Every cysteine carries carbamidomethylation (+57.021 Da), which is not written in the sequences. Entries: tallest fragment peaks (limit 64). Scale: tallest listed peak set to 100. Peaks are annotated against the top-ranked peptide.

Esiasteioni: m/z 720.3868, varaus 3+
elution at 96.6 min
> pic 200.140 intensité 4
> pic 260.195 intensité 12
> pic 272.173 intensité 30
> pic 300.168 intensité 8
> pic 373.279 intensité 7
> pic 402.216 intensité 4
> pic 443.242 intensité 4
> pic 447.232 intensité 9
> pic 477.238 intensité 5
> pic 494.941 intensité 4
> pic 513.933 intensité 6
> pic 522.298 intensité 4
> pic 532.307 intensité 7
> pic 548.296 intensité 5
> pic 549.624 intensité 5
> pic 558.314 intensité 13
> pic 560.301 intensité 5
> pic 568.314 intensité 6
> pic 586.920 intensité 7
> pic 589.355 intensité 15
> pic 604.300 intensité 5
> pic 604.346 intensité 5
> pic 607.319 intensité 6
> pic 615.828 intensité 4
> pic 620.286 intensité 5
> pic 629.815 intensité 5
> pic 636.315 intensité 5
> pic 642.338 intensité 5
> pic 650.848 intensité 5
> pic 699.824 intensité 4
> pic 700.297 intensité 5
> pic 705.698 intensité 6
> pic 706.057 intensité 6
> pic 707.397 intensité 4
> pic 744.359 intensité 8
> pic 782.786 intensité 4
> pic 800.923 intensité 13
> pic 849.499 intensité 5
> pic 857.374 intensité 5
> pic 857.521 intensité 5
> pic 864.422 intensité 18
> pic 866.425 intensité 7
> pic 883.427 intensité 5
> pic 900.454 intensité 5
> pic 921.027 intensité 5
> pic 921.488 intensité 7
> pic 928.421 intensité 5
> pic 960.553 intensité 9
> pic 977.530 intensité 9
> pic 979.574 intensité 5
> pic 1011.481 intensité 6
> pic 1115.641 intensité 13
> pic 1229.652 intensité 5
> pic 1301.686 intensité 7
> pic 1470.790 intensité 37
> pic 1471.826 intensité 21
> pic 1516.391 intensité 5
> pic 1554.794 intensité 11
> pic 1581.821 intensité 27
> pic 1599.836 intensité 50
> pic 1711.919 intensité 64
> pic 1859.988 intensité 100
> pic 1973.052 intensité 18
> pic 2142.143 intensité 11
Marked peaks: 260.195 y2, 373.279 y3, 589.355 y5, 849.499 y7, 1229.652 y10, 650.848 y11(2+), 707.397 y12(2+), 1470.790 y13, 1599.836 y14, 1859.988 y16, 1973.052 y17, 300.168 b2, 447.232 b3, 960.553 y8-17, 642.338 y11-17(2+), 1581.821 y14-18, 921.488 y16-18(2+), 272.173 a2
Interpretation: WIFLEGIADHQLFTDILK
Probability: 0.99
Mods: none | Calculated monoisotopic mass: 2158.1463 Da | Precursor error: -3.6 ppm | Explained intensity: 49% | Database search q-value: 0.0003 | Observed mass: 2158.139 Da | Order not fixed by the main ion series: D9-Q11, L12-F13, T14-D15, L17-K18

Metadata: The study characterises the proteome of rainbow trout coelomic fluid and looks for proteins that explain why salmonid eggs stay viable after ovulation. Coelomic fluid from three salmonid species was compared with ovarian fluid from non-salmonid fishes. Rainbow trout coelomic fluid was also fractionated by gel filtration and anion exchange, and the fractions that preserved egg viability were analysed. Peptides were generated by digestion with trypsin. The instrument in this experiment was timsTOF Pro.